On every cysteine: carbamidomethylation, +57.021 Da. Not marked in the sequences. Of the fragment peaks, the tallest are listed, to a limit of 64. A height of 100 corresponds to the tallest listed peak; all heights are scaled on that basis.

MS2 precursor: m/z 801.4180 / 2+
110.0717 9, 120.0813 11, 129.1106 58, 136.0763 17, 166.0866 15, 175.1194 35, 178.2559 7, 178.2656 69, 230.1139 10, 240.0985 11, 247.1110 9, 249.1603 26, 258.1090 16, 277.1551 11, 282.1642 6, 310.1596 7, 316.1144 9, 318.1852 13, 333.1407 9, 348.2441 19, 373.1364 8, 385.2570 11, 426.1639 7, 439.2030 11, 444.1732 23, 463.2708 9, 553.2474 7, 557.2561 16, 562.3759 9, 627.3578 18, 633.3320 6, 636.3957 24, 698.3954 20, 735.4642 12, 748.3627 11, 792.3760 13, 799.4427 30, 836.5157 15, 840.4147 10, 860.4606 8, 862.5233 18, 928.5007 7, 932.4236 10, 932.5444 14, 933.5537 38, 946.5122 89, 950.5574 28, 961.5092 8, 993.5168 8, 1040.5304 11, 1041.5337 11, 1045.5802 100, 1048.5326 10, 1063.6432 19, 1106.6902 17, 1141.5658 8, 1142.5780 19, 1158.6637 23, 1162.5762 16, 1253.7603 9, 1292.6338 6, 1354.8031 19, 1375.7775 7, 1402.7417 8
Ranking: {"ADEQIVFTAGNAPLR": 0.99}
Molecular formula: C70H112N20O23 | Error: +0.3 ppm | Bonds covered: 9 of 14 | From protein: Conjugal transfer protein G (traGa, Q2K2P1)
Peaks accounted for: 120.0813 (F immonium), 175.1194 (y1), 230.1139 (internal TAG), 316.1144 (b3), 373.1364 (internal DEQ), 385.2570 (y3), 426.1639 (b4-H2O), 444.1732 (b4), 557.2561 (b5), 627.3578 (y6), 698.3954 (y7), 799.4427 (y8), 928.5007 (y9-H2O), 946.5122 (y9), 1045.5802 (y10), 1158.6637 (y11)

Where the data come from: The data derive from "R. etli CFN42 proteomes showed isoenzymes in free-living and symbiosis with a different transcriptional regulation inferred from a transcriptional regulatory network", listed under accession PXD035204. The material is from Rhizobium etli CFN 42. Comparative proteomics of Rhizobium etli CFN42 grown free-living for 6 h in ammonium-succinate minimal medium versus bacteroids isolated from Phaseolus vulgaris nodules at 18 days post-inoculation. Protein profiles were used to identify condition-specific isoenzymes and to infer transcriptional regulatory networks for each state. Recorded for this sample: strain: CFN42; material: free-living cells; setting: free-living culture; time: 6 h growth; medium: minimal medium with ammonium chloride and succinate. The proteins were cleaved with trypsin. Note that the data were acquired on LTQ with HCD fragmentation.